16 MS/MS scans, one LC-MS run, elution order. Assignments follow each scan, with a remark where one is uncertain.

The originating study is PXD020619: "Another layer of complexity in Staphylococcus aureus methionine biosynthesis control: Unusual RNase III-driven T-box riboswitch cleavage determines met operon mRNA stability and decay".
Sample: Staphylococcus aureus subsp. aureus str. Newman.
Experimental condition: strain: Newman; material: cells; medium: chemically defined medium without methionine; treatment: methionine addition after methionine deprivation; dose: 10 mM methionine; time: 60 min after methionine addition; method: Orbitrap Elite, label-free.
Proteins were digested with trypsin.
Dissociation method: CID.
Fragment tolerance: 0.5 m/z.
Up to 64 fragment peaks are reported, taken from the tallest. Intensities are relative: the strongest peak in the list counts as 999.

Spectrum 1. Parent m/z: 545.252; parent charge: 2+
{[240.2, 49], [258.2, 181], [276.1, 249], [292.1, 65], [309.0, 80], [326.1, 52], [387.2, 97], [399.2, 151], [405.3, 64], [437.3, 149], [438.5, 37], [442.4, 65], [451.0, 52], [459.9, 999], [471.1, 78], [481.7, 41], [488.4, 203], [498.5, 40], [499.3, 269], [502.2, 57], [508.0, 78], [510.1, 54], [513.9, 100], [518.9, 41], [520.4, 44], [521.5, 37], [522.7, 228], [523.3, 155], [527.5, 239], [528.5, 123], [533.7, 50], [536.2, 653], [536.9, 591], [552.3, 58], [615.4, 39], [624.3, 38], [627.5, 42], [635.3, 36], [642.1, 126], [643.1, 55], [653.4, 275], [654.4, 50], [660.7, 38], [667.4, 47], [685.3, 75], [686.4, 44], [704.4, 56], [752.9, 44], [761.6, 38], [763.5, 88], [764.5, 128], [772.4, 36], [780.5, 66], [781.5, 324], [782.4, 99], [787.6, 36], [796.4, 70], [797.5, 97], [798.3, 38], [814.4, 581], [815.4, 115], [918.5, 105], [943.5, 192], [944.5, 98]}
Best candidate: [Carbamidomethyl]-GGHQTFEEK
Reliability: 90%
Elemental formula: C46H68N14O17
Matched intensity: 60%
Bonds covered: 8 of 8
Species: Staphylococcus aureus
Precursor neutral mass: 1088.489 Da
Peak identities:
y7++	459.9
precursor-H2O++	536.2
b7	814.4
y6	781.5
y5	653.4
y2	276.1
y8++	488.4
b8	943.5
y2-H2O	258.2
b4	437.3
b7 13C	815.4
y7	918.5
y6 13C	782.4
b8 13C	944.5
b7-NH3	797.5
y3-H2O	387.2
y6-H2O	763.5
b6	685.3
b7-H2O	796.4
y3	405.3
y4	552.3
y5 13C	654.4
b6-H2O	667.4
b5-H2O	520.4
b6 13C	686.4
b7-NH3 13C	798.3
b4 13C	438.5
y5-H2O	635.3

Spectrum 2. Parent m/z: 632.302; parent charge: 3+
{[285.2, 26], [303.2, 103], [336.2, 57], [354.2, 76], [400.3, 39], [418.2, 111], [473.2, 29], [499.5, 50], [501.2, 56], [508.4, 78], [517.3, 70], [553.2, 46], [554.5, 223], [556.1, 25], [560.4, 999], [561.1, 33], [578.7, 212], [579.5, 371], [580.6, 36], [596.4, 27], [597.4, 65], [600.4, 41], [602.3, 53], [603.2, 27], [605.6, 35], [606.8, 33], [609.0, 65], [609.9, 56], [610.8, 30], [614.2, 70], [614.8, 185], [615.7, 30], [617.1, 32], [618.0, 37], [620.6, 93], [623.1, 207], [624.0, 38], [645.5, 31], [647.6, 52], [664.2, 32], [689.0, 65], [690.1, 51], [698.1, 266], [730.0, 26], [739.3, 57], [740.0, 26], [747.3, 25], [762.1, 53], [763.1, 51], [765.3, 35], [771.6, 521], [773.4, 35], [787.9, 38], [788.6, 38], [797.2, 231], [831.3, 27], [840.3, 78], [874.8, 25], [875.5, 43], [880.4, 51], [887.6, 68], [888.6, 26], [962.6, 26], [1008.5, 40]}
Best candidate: SEHFTYDKNQQVN[Deamidated]GVK
Reliability: 99%
Elemental formula: C82H123N23O29
Matched intensity: 52%
Bonds covered: 11 of 15
Species: Staphylococcus aureus
Precursor neutral mass: 1893.884 Da
Peak identities:
y14+++	560.4
y13++	771.6
y12++	698.1
b13++	797.2
y14-H2O+++	554.5
y4	418.2
y3	303.2
b3	354.2
y5	517.3
b12++	739.3
b4	501.2
b5	602.3
b7	880.4
b8	1008.5
b6	765.3
y7	773.4
b5 13C	603.2
y3-H2O	285.2
b6-H2O	747.3

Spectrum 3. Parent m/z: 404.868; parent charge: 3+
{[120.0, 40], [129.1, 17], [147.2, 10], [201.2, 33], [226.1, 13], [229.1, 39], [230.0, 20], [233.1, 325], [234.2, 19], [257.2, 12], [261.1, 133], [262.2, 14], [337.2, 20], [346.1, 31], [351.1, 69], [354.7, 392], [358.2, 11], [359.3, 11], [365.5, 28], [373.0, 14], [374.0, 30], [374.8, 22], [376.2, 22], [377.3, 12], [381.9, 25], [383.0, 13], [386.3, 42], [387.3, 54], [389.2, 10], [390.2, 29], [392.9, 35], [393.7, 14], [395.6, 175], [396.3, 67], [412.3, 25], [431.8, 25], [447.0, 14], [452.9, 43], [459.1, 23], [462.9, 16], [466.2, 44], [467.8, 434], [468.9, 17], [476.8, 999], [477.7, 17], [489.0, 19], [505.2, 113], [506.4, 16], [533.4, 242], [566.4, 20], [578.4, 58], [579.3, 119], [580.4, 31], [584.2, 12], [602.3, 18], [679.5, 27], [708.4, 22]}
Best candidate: FIEDNKN[Deamidated]GFK
Reliability: 95%
Elemental formula: C55H81N13O18
Matched intensity: 69%
Bonds covered: 6 of 9
Species: Staphylococcus aureus
Precursor neutral mass: 1211.582 Da
Peak identities:
y8++	476.8
y8-H2O++	467.8
y6++	354.7
a2	233.1
y9++	533.4
b2	261.1
b4	505.2
y3	351.1
y4	466.2
b3	390.2
b7++	431.8
y7++	412.3
y6	708.4
b4 13C	506.4

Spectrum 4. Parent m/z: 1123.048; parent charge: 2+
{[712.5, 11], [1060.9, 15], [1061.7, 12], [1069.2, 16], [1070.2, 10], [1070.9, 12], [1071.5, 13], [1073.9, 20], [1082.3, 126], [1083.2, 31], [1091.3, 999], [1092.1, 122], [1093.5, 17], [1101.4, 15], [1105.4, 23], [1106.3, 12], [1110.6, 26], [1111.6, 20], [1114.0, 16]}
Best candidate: LTGVFGHPVSDRENSM[Oxidation]TAGPR picked at isotope +1
Reliability: 50%
Alternative assignments: other, probability 50%
Precursor neutral mass: 2244.081 Da (M+1 peak)
Peak identities:
b11	1110.6
b11 13C	1111.6

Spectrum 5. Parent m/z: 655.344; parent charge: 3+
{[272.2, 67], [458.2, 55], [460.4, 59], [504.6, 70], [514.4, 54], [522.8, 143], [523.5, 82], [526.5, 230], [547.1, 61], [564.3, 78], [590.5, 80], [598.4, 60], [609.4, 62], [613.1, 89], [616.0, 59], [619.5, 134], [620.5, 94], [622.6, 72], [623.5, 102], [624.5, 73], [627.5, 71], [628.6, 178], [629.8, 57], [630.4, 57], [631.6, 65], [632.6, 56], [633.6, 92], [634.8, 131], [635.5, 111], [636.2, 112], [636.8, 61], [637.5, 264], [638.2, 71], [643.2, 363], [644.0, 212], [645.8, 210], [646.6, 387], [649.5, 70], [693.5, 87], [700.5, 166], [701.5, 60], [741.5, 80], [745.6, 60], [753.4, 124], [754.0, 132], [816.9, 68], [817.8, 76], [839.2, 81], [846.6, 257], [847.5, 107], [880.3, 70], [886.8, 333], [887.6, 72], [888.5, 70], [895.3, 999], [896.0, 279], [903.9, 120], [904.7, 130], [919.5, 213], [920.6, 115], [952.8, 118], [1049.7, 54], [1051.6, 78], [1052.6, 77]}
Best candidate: RDGEVALFRPEENFKR picked at isotope +1
Reliability: 99%
Elemental formula: C86H135N27O26
Matched intensity: 32%
Bonds covered: 8 of 15
Species: Staphylococcus aureus
Precursor neutral mass: 1963.010 Da (M+1 peak)
Peak identities:
b15++	895.3
y14++	846.6
y7	919.5
b12++	700.5
b9++	522.8
y12++	753.4
y15++	903.9
y7 13C	920.6
b11++	636.2
y5	693.5
b7	741.5
y4	564.3
b2	272.2
y7++	460.4
b4	458.2

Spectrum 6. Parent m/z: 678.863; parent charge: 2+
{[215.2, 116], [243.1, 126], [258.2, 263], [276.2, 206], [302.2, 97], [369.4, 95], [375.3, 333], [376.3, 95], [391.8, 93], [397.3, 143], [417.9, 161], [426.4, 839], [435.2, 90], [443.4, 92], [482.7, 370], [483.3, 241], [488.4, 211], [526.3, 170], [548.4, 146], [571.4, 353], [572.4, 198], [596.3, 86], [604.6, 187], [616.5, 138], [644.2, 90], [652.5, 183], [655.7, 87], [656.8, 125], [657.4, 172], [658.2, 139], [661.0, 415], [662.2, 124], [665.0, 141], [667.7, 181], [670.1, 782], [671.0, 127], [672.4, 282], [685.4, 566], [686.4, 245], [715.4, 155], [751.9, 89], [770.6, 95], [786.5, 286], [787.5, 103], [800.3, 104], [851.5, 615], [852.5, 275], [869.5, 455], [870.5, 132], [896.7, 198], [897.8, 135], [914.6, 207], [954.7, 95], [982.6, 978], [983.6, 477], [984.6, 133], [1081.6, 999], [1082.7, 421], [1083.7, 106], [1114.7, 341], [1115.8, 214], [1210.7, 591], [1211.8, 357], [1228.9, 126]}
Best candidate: M[Oxidation]LS[Dehydrated]IQNPSLVEK
Reliability: 60%
Alternative assignments: other, probability 40%
Precursor neutral mass: 1355.711 Da
Peak identities:
b10	1081.6
b9	982.6
precursor-H2O++	670.1
b8-H2O	851.5
b11	1210.7
b6	685.4
b9 13C	983.6
b8	869.5
b10 13C	1082.7
b11 13C	1211.8
b5	571.4
y3	375.3
y7	786.5
y6	672.4
y2-H2O	258.2
b6 13C	686.4
y4	488.4
y8	914.6
y2	276.2
a6	657.4
b8 13C	870.5
b2-H2O	243.1
y7 13C	787.5
a3	302.2
y3 13C	376.3
b4	443.4

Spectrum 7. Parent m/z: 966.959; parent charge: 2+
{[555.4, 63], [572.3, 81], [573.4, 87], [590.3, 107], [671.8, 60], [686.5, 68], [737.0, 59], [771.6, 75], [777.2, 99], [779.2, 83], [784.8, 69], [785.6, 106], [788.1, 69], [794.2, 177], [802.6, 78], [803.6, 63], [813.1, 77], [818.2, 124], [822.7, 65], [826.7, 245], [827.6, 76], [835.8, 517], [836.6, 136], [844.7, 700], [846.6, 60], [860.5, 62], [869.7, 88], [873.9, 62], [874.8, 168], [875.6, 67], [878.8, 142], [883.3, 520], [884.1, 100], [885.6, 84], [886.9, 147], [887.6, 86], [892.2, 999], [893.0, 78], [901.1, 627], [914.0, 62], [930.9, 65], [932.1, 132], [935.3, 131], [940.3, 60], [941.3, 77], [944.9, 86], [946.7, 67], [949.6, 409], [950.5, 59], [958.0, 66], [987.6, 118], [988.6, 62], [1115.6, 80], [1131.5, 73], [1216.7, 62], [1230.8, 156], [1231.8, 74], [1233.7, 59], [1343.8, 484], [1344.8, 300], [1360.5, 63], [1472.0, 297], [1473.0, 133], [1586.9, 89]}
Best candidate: TEDINQTK[Carbamidomethyl]QDIQDTLN
Reliability: 85%
Alternative assignments: other, probability 15%
Elemental formula: C78H129N23O34
Matched intensity: 41%
Bonds covered: 10 of 15
Precursor neutral mass: 1931.903 Da
Peak identities:
b14++	844.7
b15++	901.1
b11	1343.8
b11 13C	1344.8
b12	1472.0
b13++ or y13++	794.2
b10	1230.8
b12 13C	1473.0
b8	987.6
y5	590.3
b7-NH3 or y13-H2O++	785.6
b13	1586.9
b5	573.4
y5-H2O	572.3
b9	1115.6
b7	802.6
b10 13C	1231.8
y9	1131.5
y6-NH3	686.5
y8	946.7
b5-H2O	555.4
b8 13C	988.6

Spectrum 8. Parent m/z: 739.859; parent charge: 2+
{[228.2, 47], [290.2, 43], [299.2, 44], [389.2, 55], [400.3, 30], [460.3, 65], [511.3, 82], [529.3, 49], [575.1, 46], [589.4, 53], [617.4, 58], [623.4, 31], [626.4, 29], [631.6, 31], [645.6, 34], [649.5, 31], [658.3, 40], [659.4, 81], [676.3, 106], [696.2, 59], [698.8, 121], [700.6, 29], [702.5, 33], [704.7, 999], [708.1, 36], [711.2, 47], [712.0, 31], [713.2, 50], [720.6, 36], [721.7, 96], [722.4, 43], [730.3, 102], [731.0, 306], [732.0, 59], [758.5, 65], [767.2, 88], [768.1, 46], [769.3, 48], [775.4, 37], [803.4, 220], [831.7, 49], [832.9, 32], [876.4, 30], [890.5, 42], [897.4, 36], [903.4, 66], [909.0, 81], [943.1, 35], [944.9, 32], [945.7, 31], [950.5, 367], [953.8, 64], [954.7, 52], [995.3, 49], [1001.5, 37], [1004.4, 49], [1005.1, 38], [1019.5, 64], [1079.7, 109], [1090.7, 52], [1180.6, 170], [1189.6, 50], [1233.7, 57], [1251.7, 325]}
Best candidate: [Carbamidomethyl]-GIATEFVDEAVDR
Reliability: 55%
Alternative assignments: other, probability 45%
Precursor neutral mass: 1477.703 Da
Peak identities:
y8	950.5
y11	1251.7
precursor-H2O++	731.0
y7	803.4
y10	1180.6
y9	1079.7
b6	676.3
b5-H2O	511.3
b6-NH3	659.4
y4	460.3
b9	1019.5
y11-H2O	1233.7
y3	389.2
y5	589.4
b10	1090.7
b11	1189.6
b5	529.3
b2	228.2
b3	299.2
y2	290.2
b8	890.5
b6-H2O	658.3
b7	775.4
b9-H2O	1001.5
b4	400.3
y11++	626.4

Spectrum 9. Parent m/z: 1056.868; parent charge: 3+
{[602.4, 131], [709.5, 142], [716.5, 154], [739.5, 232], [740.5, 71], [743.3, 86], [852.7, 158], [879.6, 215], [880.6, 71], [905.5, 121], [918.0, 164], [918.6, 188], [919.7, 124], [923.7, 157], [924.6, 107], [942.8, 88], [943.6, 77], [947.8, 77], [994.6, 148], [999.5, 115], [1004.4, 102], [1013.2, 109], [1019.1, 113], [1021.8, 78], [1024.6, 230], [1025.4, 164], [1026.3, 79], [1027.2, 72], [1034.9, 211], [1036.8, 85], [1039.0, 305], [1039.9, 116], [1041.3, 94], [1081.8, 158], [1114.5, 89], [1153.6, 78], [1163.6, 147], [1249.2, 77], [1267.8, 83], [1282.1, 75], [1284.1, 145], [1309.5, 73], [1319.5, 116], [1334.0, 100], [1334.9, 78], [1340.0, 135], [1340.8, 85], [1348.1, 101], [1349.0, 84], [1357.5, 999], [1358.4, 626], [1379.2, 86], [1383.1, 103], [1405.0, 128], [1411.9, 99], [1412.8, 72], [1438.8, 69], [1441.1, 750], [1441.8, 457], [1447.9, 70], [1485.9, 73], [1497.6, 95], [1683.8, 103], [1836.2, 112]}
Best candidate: IN[Deamidated]NIPYKVDIYPYYGSDASAALHAGADIR
Reliability: 40%
Alternative assignments: INN[Deamidated]IPYKVDIYPYYGSDASAALHAGADIR, probability 30%; INNIPYKVDIYPYYGSDASAALHAGADIR picked at isotope +1, probability 20%
Deamidation and a 13C precursor both add about 1 Da.
Species: Staphylococcus aureus
Precursor neutral mass: 3167.582 Da
Peak identities for the leading candidate:
y25++	1357.5
b27++	1441.1
y7	739.5
b14++	879.6
y18++	918.0
y8	852.7
y11	1081.8
y9	923.7
b6	716.5
y10	994.6
y6	602.4
y26-H2O++	1405.0
y19++	999.5
y9 13C	924.6
b25++ or y25-H2O++	1348.1
y15	1411.9
b16-H2O++	942.8
y13	1267.8
y15 13C	1412.8
y7 13C	740.5

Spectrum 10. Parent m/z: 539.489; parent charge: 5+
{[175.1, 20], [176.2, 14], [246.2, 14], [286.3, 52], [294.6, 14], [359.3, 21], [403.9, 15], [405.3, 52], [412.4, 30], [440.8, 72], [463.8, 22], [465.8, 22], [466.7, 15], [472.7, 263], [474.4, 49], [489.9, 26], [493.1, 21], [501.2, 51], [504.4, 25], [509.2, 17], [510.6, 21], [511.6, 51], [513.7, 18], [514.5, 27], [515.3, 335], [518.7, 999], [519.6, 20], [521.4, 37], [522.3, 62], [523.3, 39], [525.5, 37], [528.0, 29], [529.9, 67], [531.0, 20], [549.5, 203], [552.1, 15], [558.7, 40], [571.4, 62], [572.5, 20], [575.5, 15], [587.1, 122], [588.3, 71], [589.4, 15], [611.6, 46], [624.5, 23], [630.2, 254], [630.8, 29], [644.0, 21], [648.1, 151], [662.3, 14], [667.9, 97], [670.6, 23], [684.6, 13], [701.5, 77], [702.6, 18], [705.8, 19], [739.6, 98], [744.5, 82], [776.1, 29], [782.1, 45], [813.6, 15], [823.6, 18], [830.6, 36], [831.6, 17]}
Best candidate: [Carbamidomethyl]-ANHEQIIEAIKEMSVLELNDLVK
Reliability: 55%
Alternative assignments: ANH[Carbamidomethyl]EQIIEAIKEMSVLELNDLVK, probability 10%; other, probability 35%
Same sequence; the site is what is uncertain.
Precursor neutral mass: 2692.409 Da
Peak identities for the leading candidate:
y8++ or b12-H2O+++	472.7
y6	701.5
y5	588.3
y5-NH3	571.4
y4	474.4
y7	830.6
y3	359.3
y5-NH3 13C	572.5
y6 13C	702.6
y7 13C	831.6
y5 13C	589.4

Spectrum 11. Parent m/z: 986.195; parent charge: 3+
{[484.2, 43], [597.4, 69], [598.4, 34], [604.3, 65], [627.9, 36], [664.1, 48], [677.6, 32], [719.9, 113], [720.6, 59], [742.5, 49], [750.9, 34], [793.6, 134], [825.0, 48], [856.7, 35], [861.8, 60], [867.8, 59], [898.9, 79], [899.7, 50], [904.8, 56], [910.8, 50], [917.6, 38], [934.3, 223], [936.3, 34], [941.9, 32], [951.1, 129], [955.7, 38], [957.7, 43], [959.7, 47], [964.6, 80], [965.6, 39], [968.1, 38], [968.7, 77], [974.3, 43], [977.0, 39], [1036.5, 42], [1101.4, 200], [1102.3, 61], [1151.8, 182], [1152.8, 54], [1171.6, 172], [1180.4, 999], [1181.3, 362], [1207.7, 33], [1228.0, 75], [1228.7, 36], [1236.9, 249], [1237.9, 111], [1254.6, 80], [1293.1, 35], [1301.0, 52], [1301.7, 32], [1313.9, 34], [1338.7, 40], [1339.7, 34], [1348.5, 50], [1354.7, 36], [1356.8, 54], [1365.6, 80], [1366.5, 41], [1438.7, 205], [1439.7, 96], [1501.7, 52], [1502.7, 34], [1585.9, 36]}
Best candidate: unidentified
Precursor neutral mass: 2955.563 Da

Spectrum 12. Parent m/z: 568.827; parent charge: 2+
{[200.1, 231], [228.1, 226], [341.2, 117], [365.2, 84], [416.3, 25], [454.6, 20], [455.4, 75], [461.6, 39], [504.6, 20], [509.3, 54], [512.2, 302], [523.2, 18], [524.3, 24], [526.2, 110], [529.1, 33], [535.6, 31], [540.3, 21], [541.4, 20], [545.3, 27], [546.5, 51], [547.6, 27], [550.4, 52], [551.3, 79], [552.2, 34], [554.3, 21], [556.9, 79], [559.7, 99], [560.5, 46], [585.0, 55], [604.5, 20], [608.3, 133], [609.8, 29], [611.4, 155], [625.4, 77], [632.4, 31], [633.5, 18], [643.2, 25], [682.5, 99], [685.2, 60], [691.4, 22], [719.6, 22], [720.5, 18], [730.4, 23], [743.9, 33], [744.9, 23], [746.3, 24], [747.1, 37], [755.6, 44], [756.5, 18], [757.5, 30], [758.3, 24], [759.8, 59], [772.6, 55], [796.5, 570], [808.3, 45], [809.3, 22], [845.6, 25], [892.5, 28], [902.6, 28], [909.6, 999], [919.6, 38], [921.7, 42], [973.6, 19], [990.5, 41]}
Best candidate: [Carbamidomethyl]-GLINAVFFAK
Reliability: 50%
Alternative assignments: other, probability 50%
Precursor neutral mass: 1135.639 Da
Peak identities:
y8	909.6
y7	796.5
y4	512.2
a2 or y2-H2O	200.1
b2	228.1
y5	611.4
b6-NH3	608.3
b3	341.2
b5	526.2
y6	682.5
precursor-H2O++	559.7
y3	365.2
b6	625.4
b7	772.6
b5-NH3	509.3
b9	990.5
b8	919.6
y8-NH3	892.5
b8-NH3	902.6
b9-NH3	973.6

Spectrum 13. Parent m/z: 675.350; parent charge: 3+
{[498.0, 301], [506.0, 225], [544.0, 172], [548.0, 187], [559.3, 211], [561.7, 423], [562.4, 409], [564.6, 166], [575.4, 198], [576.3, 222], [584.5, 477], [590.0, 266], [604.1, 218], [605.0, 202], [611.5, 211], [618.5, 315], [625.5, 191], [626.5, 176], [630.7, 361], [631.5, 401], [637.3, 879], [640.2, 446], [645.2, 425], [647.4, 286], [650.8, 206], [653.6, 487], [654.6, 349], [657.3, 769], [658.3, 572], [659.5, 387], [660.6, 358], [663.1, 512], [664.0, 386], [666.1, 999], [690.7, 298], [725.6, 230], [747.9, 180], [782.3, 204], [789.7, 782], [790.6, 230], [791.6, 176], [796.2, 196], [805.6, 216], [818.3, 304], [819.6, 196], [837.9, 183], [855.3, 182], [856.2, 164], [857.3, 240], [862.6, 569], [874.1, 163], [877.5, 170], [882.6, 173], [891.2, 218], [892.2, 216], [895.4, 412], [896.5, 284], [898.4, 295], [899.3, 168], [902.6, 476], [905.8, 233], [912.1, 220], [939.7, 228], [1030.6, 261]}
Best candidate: [Carbamidomethyl]-DKNDDIVHQILTEGLEK
Reliability: 50%
Alternative assignments: DK[Carbamidomethyl]NDDIVHQILTEGLEK, probability 15%; D[Carbamidomethyl]KNDDIVHQILTEGLEK, probability 5%; other, probability 30%
Same sequence; the site is what is uncertain.
Precursor neutral mass: 2023.028 Da
Peak identities for the leading candidate:
y7	789.7
y15++	862.6
y10++	584.5
y8	902.6
b5	645.2
b10++ or y16+++	618.5
b8++	498.0
y12++	690.7
y9	1030.6
y7 13C	790.6
b12++	725.6
b16++	939.7
y14++	805.6
y5	575.4

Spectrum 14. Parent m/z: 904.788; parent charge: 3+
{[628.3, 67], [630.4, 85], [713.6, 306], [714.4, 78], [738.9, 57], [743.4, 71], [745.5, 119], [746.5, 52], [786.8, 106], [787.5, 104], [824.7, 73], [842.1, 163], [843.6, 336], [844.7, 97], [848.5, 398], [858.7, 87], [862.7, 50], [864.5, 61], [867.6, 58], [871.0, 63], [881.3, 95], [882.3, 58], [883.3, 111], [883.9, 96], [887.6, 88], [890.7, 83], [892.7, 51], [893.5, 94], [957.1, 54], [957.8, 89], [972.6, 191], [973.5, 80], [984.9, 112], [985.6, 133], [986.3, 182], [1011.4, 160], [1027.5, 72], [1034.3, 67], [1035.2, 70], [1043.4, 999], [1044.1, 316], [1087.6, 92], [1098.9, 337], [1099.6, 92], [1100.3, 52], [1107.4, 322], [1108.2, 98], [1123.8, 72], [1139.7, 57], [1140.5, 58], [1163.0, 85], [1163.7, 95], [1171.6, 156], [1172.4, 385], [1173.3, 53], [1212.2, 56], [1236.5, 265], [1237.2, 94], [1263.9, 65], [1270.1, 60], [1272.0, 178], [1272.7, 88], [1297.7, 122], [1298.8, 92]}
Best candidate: GLAEEQN[Deamidated]GVQLM[Oxidation]KPIDNLDNLLDR
Reliability: 98%
Elemental formula: C114H190N32O42S
Matched intensity: 58%
Bonds covered: 18 of 23
Species: Staphylococcus aureus
Precursor neutral mass: 2711.342 Da
Peak identities:
y18++	1043.4
y22+++	848.5
b20++	1098.9
y14++	843.6
y19++	1107.4
y12++	713.6
y21++	1236.5
y8	972.6
y22++	1272.0
y20++	1171.6
y17++	985.6
y11	1297.7
y6	745.5
b18++	984.9
y13++	786.8
y9	1087.6
y11 13C	1298.8
y7	858.7
y5	630.4
y8 13C	973.5
b10	1027.5
b7	743.4
b6	628.3
b16++	871.0
b11	1140.5
b22++	1212.2
y16++	957.1
y6 13C	746.5

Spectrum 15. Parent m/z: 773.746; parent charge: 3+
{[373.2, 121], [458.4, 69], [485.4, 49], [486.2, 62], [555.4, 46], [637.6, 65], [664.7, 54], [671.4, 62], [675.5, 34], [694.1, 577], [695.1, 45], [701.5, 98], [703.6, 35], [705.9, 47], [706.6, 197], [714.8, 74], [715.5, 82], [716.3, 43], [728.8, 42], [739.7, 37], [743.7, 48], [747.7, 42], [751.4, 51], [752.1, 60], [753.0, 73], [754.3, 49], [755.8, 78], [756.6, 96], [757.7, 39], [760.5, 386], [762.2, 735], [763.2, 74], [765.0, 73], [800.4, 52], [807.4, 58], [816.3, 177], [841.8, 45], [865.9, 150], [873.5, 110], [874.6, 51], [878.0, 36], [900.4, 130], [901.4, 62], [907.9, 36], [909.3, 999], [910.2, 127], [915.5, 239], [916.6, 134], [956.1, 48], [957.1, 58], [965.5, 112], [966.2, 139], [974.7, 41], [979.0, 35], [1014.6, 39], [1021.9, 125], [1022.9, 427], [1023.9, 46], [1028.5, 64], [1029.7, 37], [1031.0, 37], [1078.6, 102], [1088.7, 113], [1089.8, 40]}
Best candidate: QFNISVEDIK[Carbamidomethyl]NTLGNTDIIK
Reliability: 90%
Elemental formula: C101H167N27O35
Matched intensity: 52%
Bonds covered: 8 of 19
Species: Staphylococcus aureus
Precursor neutral mass: 2318.216 Da
Peak identities:
y16++	909.3
y12++	694.1
y18++	1022.9
y7	760.5
b8-H2O	915.5
y14++	816.3
b15++ or y15++	865.9
y16-H2O++ or y16-NH3++	900.4
y3 or b3-NH3	373.2
y10	1088.7
y8	873.5
b19-NH3++ or b19-H2O++	1078.6
y11++	637.6
b9-H2O	1028.5
b4-NH3	486.2
b6-H2O	671.4
y8 13C	874.6
y10 13C	1089.8
b9-H2O 13C	1029.7

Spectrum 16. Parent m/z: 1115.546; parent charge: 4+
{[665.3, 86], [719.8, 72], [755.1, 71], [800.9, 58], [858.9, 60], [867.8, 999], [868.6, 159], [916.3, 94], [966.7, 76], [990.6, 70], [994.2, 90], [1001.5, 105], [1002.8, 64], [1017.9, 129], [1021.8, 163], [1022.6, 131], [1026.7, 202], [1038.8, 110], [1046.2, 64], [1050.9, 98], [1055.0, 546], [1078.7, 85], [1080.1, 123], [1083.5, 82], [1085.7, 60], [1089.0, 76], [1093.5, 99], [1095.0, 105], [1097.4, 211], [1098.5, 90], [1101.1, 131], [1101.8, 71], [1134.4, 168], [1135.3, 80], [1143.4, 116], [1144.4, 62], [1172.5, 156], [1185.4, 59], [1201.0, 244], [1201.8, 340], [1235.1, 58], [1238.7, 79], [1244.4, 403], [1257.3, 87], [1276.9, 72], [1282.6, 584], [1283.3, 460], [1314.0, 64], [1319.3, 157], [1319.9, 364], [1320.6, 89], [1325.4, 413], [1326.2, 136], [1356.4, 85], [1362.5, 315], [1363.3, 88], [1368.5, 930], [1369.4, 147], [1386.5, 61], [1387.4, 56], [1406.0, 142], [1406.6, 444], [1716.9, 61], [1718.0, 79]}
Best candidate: ELIEQDESITSVLTKEELDEC[Carbamidomethyl]FDPKHHLNQVDTIFER picked at isotope +2
Reliability: 60%
Alternative assignments: ELIEQDESITSVLTKEELDEC[Carbamidomethyl]FDPKHHLN[Deamidated]QVDTIFER picked at isotope +1, probability 20%; ELIEQDESITSVLTKEELDEC[Carbamidomethyl]FDPKHHLNQ[Deamidated]VDTIFER picked at isotope +1, probability 5%; other, probability 15%
Deamidation and a 13C precursor both add about 1 Da.
Species: Staphylococcus aureus
Precursor neutral mass: 4458.155 Da (M+2 peak)
Peak identities for the leading candidate:
y14++	867.8
y32+++	1282.6
y33+++	1325.4
b23++	1362.5
y19++ or y30+++	1201.0
y28+++ or y18-H2O++	1134.4
y35+++	1406.0
y25+++	1038.8
y20++	1257.3
y5	665.3
y17++ or b19-NH3++	1078.7
y12++	755.1
y8-NH3	990.6
y22++	1386.5
y19+++	800.9